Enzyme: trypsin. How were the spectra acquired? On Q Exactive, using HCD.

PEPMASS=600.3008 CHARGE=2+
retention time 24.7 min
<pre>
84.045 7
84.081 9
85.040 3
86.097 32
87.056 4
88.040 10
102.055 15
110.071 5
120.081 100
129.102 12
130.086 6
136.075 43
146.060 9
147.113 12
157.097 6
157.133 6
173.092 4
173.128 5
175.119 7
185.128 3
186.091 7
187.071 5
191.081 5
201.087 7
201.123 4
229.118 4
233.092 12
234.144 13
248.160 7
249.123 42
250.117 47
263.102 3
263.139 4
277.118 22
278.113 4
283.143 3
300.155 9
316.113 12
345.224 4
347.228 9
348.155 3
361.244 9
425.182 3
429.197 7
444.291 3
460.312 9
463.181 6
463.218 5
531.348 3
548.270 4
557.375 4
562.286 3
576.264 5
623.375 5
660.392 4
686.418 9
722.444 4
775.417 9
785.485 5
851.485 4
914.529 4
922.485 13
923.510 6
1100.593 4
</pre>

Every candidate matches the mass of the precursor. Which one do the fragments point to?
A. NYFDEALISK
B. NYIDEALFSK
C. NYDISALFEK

A, that is, NYFDEALISK. Matched b and y ions per candidate: 10 for A, 4 for B and 3 for C.

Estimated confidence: 0.99
Fragment matches: 84.045 imm. E-H2O; 84.081 imm. K-NH3; 86.097 imm. L/I; 87.056 a_1; 88.040 imm. D; 102.055 imm. E; 120.081 imm. F; 129.102 y_1-H2O; 130.086 y_1-NH3; 136.075 imm. Y; 147.113 y_1; 157.133 int. AL-CO; 173.092 int. EA-CO; 173.128 int. IS-CO; 185.128 int. AL; 201.087 int. EA; 201.123 int. IS; 234.144 y_2; 250.117 a_2; 263.102 int. FD; 278.113 b_2; 316.113 int. DEA; 347.228 y_3; 425.182 b_3; 429.197 int. DEAL; 460.312 y_4; 463.181 int. FDEA; 531.348 y_5; 660.392 y_6; 775.417 y_7; 922.485 y_8
Looks chimeric with: FEAEVYVLTK, 2+, precursor 599.82. Ions: 248.160 y_2; 277.118 b_2; 348.155 b_3; 361.244 y_3; 576.264 b_5; 623.375 y_5; 722.444 y_6; 851.485 y_7